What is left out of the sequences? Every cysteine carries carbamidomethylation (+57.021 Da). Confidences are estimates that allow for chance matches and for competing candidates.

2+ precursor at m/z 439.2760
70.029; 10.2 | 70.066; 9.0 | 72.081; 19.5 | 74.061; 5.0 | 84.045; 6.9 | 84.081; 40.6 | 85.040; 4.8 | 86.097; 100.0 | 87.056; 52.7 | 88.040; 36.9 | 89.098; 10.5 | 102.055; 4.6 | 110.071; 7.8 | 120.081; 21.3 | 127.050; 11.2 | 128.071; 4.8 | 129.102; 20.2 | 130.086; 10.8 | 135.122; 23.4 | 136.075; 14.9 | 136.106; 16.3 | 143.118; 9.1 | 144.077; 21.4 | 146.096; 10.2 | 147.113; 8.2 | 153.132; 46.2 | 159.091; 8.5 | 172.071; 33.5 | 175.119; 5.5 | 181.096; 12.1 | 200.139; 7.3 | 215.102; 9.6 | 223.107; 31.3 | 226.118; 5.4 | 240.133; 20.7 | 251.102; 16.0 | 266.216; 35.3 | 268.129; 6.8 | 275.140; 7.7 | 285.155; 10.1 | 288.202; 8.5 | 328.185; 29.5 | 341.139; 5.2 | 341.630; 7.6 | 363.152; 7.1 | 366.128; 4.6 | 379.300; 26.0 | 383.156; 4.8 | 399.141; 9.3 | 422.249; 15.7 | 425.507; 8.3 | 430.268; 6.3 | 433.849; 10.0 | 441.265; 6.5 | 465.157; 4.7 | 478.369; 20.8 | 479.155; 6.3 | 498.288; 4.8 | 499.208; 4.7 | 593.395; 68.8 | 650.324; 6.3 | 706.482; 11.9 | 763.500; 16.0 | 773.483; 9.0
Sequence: NGLDVLLK[+6.0201]
Confidence in the match: 99%
Close rivals: nothing close
Elemental formula: C33[13C]6H70N10O12
Theoretical neutral mass: 876.5376 Da
Precursor error: -0.2 ppm
Share of listed intensity explained: 57%
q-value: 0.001
Interpreted peaks: y1+ at 153.132 | y2+ at 266.216 | y3+ at 379.300 | y4+ at 478.369 | y5+ at 593.395 | y6+ at 706.482 | y7+ at 763.500 | b2+ at 172.071 | b3+ at 285.155 | y1-H2O+ at 135.122 | y1-NH3+ at 136.106 | b3-NH3+ at 268.129 | b4-NH3+ at 383.156 | a1+ at 87.056 | a2+ at 144.077 | precursor-H2O++ at 430.268 | internal-DV at 215.102 | internal-LDV at 328.185 | imm V at 72.081 | imm L/I at 86.097 | imm D at 88.040

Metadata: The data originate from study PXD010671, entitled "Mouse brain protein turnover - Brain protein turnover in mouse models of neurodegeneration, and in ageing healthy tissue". Source species: Mus musculus. Conditions of this sample: medium: heavy lysine (13C6-lysine) diet. Cleaved with trypsin. Acquired on Q Exactive with HCD.